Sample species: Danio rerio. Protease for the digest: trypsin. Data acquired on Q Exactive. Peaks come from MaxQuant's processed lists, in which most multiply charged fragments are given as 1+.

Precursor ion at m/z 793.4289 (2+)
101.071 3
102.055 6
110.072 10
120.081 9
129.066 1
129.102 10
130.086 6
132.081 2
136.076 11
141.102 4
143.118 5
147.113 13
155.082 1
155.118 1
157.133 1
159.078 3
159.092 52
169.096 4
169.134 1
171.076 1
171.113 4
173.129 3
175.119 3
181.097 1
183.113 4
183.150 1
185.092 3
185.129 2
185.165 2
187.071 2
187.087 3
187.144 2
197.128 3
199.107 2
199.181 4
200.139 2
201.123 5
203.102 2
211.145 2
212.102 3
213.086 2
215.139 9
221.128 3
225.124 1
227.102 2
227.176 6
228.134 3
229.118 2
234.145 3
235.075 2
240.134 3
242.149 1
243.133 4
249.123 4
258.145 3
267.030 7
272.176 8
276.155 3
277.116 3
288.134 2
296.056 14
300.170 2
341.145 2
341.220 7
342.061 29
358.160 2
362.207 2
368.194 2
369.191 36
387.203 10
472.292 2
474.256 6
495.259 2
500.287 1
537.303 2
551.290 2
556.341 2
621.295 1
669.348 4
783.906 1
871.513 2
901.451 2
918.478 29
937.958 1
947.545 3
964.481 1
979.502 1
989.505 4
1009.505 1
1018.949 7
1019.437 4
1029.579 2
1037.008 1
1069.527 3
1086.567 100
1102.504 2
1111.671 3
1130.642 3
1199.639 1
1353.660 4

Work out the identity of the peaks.
  136.076 imm(Y)
  141.102 internal-PA-CO
  155.082 internal-PG
  159.092 imm(W)
  169.096 internal-PA
  173.129 a2
  175.119 y1
  183.113 b2-H2O
  183.150 internal-IP-CO
  201.123 b2
  211.145 internal-IP
  272.176 internal-WI-CO
  288.134 internal-TW
  300.170 internal-WI
  368.194 internal-PGNV
  369.191 b3-H2O
  387.203 b3
  472.292 a4
  495.259 y9 2+
  500.287 b4
  551.290 y4
  901.451 y8-NH3
  918.478 y8
  989.505 y9
  1086.567 y10
  1199.639 y11

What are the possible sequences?
* VTWIPAPGNVVNYR, probability 0.99

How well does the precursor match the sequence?
Calculated m/z: 793.4279; error: +1.3 ppm.

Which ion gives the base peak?
Ion: y10. m/z: 1086.567. Corresponds to the last 10 residues (PAPGNVVNYR), charge 1+.